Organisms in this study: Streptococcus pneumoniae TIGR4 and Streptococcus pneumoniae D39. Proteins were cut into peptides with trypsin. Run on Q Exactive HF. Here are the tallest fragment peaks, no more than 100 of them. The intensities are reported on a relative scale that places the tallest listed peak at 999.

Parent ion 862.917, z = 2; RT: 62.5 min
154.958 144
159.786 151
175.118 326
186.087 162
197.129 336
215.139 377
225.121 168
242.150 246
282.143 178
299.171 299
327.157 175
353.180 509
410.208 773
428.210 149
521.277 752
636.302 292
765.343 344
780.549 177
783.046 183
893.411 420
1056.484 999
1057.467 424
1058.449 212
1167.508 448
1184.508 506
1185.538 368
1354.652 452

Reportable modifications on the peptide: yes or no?
Modifications to report: none.

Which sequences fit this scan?
- ELQGLQYQEDQFAR	0.99

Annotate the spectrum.
y1 175.118, int QG 186.087, a2 215.139, b2-H2O 225.121, int LQ 242.150, int LQG 299.171, b3-H2O 353.180, b4-H2O 410.208, b4 428.210, y4 521.277, y5 636.302, y6 765.343, y7 893.411, y8 1056.484, y9-NH3 1167.508, y9 1184.508, y11 1354.652